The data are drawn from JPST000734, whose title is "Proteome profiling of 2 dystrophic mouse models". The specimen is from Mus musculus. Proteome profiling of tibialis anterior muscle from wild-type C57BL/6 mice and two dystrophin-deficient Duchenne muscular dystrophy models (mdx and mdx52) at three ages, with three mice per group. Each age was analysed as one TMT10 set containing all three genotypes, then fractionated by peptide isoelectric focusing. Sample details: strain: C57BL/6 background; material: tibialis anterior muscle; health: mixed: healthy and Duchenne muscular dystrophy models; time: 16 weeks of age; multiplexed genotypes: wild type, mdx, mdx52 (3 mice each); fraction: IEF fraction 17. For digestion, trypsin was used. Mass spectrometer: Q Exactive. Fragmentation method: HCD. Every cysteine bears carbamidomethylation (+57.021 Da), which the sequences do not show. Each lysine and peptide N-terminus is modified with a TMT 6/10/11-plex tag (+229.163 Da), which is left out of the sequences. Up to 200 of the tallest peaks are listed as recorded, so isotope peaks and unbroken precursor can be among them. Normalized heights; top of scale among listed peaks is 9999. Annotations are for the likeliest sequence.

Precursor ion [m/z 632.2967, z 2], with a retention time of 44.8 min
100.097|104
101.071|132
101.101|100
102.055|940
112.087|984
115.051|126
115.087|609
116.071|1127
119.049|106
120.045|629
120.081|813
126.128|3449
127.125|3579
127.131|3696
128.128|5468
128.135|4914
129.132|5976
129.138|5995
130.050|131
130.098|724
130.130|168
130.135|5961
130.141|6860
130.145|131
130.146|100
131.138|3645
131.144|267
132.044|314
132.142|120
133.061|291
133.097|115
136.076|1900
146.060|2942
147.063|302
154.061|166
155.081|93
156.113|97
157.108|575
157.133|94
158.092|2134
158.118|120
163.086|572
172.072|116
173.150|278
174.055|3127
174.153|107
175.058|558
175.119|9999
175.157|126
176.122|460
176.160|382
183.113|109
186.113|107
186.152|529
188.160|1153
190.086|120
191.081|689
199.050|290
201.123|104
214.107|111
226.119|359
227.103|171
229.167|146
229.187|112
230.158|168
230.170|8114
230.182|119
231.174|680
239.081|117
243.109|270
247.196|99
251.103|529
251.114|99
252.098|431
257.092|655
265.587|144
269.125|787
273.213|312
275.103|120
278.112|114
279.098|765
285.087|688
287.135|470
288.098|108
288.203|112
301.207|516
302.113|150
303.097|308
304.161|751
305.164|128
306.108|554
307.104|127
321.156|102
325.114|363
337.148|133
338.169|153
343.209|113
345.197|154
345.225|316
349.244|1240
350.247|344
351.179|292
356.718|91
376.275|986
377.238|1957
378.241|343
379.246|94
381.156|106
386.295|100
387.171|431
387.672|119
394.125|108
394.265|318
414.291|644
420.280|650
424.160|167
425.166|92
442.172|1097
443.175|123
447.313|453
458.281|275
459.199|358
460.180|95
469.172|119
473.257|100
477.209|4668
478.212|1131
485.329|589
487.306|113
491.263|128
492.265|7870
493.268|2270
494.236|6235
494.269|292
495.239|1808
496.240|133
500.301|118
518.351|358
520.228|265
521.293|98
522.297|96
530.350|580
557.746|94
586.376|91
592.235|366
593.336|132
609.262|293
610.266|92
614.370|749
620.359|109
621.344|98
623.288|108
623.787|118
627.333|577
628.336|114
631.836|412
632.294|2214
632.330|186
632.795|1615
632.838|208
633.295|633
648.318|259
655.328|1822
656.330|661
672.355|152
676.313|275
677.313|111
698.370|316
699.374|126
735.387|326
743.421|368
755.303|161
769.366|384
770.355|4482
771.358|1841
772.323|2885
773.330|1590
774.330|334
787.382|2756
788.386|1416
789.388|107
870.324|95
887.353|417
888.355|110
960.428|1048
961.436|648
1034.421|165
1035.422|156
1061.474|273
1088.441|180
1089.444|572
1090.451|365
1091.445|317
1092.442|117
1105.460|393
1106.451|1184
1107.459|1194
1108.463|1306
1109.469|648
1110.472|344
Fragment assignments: {"175.119": "y(1) +R", "304.161": "y(2) +E", "494.236": "y(3) +W[+3.9949]", "609.262": "y(4) +D", "772.323": "y(5) +Y", "887.353": "y(6) +D", "377.238": "b(1) +F", "492.265": "b(2) +D", "655.328": "b(3) +Y", "770.355": "b(4) +D", "960.428": "b(5) +W[+3.9949]", "157.108": "y(1)-H2O", "158.092": "y(1)-NH3", "287.135": "y(2)-NH3", "477.209": "y(3)-NH3", "592.235": "y(4)-NH3", "755.303": "y(5)-NH3", "870.324": "y(6)-NH3", "349.244": "a(1)", "627.333": "a(3)", "623.288": "prec-H2O²⁺", "623.787": "prec-NH3²⁺", "632.294": "prec²⁺", "251.103": "int DY-CO", "278.112": "int DW[+3.9949]-CO", "279.098": "int DY", "306.108": "int DW[+3.9949]", "394.125": "int DYD", "469.172": "int YDW[+3.9949]", "102.055": "E immonium", "112.087": "R-NH3 immonium", "120.081": "F immonium", "136.076": "Y immonium", "230.170": "tag ion", "126.128": "reporter", "127.125": "reporter", "127.131": "reporter", "128.128": "reporter", "128.135": "reporter", "129.132": "reporter", "129.138": "reporter", "130.130": "reporter", "130.135": "reporter", "130.141": "reporter", "130.145": "reporter", "130.146": "reporter", "131.138": "reporter", "131.144": "reporter", "132.142": "reporter 13C", "176.122": "y(1) 13C", "231.174": "tag ion 13C", "305.164": "y(2) 13C", "350.247": "a(1) 13C", "378.241": "b(1) 13C", "379.246": "b(1) 13C2", "478.212": "y(3)-NH3 13C", "493.268": "b(2) 13C", "494.269": "b(2) 13C2", "495.239": "y(3) 13C", "496.240": "y(3) 13C2", "610.266": "y(4) 13C", "628.336": "a(3) 13C", "632.795": "prec²⁺ 13C", "633.295": "prec²⁺ 13C2", "656.330": "b(3) 13C", "771.358": "b(4) 13C", "773.330": "y(5) 13C", "774.330": "y(5) 13C2", "888.355": "y(6) 13C", "961.436": "b(5) 13C"}
Top candidate: FDYDW[+3.9949]ER (0.90)
Modifications: oxidation to kynurenine on W5
Explained intensity: 73%
Bonds covered: 6 of 6
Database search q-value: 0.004